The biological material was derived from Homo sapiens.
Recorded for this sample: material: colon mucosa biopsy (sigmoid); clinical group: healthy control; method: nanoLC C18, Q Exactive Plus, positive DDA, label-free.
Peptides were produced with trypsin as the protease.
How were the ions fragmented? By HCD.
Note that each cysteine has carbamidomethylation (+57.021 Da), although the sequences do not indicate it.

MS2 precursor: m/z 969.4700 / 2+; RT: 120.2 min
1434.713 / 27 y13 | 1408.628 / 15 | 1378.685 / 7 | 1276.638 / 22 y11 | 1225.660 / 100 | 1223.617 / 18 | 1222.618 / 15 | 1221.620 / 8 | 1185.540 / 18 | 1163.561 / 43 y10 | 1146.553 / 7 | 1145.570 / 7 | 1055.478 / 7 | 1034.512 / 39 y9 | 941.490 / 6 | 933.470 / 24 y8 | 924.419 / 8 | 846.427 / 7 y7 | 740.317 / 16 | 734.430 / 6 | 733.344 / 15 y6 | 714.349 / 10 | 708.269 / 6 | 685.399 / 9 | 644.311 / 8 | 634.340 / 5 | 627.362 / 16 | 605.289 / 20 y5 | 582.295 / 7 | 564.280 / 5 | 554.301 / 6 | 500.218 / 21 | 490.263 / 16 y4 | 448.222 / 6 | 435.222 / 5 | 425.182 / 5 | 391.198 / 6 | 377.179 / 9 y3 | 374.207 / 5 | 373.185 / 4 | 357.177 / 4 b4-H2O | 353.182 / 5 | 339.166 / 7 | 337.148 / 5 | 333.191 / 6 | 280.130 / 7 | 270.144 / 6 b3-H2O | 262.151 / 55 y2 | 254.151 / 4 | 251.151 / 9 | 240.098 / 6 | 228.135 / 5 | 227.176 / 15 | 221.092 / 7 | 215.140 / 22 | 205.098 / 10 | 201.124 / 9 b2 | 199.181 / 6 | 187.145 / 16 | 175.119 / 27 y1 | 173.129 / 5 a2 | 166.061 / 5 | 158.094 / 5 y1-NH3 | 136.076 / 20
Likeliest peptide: LSSSQ[+0.9840]GTIETSLQDIDSR (90%); else LSSSQGTIETSLQDIDSR via the M+1 peak (5%)
Either deamidation, or the instrument picked a heavier isotope.
Formula: C78H132N22O35
Theoretical neutral mass: 1936.9225 Da
Mass error: +1.5 ppm
Taxon: Homo sapiens
Stretches of unproven order: L1-S2, S3-Q5, G6-T7